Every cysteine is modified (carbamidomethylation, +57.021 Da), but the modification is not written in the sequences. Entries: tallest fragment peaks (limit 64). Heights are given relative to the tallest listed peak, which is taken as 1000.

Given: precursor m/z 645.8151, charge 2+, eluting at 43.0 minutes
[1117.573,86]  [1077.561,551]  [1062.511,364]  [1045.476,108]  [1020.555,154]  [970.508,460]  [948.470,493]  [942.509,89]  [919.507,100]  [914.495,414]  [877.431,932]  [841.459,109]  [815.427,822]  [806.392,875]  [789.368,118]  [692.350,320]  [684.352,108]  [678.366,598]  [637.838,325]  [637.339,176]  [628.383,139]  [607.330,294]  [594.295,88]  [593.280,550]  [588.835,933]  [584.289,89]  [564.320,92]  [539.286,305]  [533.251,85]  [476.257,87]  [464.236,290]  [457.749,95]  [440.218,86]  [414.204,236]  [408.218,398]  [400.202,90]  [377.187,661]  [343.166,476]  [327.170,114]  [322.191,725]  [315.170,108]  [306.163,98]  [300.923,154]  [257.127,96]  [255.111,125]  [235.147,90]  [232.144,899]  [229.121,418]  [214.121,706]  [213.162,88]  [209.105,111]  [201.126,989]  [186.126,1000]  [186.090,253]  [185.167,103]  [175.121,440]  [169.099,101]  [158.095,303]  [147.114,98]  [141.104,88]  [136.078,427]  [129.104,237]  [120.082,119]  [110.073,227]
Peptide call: DLNAANVESAMR (confident)
Modifications: none
Monoisotopic mass: 1289.6034 Da
Precursor error: +9.5 ppm
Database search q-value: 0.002
Source protein: Large ribosomal subunit protein uL11 (rplK, A0A4V3J033)
Taxon: Carnobacterium divergens
Neutral mass: 1289.616 Da
Peptide ends: one end was not made by the enzyme
Order not fixed by the main ion series: D1-L2, S9-A10
Explained peaks:
[1117.573,86] [unknown]  [1077.561,551] [unknown]  [1062.511,364] [y10]  [1045.476,108] [unknown]  [1020.555,154] [unknown]  [970.508,460] [unknown]  [948.470,493] [y9]  [942.509,89] [unknown]  [919.507,100] [unknown]  [914.495,414] [unknown]  [877.431,932] [y8]  [841.459,109] [unknown]  [815.427,822] [unknown]  [806.392,875] [y7]  [789.368,118] [y7-NH3]  [692.350,320] [y6]  [684.352,108] [unknown]  [678.366,598] [unknown]  [637.838,325] [unknown]  [637.339,176] [unknown]  [628.383,139] [unknown]  [607.330,294] [unknown]  [594.295,88] [unknown]  [593.280,550] [y5]  [588.835,933] [unknown]  [584.289,89] [unknown]  [564.320,92] [unknown]  [539.286,305] [unknown]  [533.251,85] [unknown]  [476.257,87] [unknown]  [464.236,290] [y4]  [457.749,95] [unknown]  [440.218,86] [unknown]  [414.204,236] [b4]  [408.218,398] [unknown]  [400.202,90] [unknown]  [377.187,661] [unknown]  [343.166,476] [b3]  [327.170,114] [unknown]  [322.191,725] [unknown]  [315.170,108] [a3]  [306.163,98] [y2]  [300.923,154] [unknown]  [257.127,96] [internal NAA]  [255.111,125] [unknown]  [235.147,90] [unknown]  [232.144,899] [unknown]  [229.121,418] [b2]  [214.121,706] [unknown]  [213.162,88] [unknown]  [209.105,111] [unknown]  [201.126,989] [a2]  [186.126,1000] [unknown]  [186.090,253] [unknown]  [185.167,103] [unknown]  [175.121,440] [y1]  [169.099,101] [unknown]  [158.095,303] [y1-NH3]  [147.114,98] [unknown]  [141.104,88] [unknown]  [136.078,427] [unknown]  [129.104,237] [unknown]  [120.082,119] [unknown]  [110.073,227] [unknown]

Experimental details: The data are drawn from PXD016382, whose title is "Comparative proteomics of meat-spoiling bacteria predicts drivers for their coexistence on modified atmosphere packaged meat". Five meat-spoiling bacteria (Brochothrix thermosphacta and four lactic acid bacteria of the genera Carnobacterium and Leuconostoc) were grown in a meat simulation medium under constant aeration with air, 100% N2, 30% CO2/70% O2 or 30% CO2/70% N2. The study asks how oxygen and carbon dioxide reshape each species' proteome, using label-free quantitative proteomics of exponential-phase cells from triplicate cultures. For digestion, trypsin was used. The mass spectrometer used was Q Exactive HF-X, with HCD as the fragmentation method.